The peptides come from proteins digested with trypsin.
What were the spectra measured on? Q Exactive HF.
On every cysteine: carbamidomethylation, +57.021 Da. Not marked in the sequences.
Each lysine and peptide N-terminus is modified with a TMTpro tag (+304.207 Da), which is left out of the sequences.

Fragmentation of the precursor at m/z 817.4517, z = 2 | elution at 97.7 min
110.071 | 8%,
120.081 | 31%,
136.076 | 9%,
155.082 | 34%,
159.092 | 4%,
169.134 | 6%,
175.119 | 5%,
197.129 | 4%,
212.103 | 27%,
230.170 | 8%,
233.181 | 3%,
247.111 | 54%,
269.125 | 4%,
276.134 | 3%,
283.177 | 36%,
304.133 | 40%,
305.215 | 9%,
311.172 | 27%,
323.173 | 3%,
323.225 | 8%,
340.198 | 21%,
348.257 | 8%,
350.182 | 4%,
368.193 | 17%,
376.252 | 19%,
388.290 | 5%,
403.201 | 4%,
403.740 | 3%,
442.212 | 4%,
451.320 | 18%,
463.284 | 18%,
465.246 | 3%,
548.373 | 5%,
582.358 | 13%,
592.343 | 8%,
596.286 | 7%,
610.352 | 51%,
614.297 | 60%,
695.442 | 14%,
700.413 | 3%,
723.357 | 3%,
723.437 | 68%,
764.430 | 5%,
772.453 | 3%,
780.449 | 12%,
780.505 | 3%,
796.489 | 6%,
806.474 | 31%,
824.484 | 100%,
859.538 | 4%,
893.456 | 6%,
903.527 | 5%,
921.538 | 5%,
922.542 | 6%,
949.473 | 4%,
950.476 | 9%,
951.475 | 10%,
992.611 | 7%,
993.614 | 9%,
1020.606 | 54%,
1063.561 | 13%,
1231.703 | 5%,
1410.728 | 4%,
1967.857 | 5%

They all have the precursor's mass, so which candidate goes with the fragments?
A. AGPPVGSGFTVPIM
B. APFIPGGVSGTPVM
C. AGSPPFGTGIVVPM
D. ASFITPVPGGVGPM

D, peptide ASFITPVPGGVGPM. Match counts for b and y ions: 1 for A, 1 for B, 2 for C and 12 for D.

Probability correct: 0.99
Peak annotations: 120.081 imm. F | 155.082 internal PG | 169.134 internal PV-CO | 197.129 internal PV | 212.103 internal PGG | 247.111 y2+ | 304.133 y3+ | 305.215 whole tag | 311.172 internal VPGG | 348.257 a1+ | 368.193 internal PGGVG | 376.252 b1+ | 403.201 y4+ | 463.284 b2+ | 465.246 internal PGGVGP | 582.358 a3+ | 592.343 b3-H2O+ | 610.352 b3+ | 614.297 y7+ | 695.442 a4+ | 723.437 b4+ | 796.489 a5+ | 806.474 b5-H2O+ | 824.484 b5+ | 893.456 y10-H2O+ | 903.527 b6-H2O+ | 921.538 b6+ | 992.611 a7+ | 1020.606 b7+ | 1231.703 b10+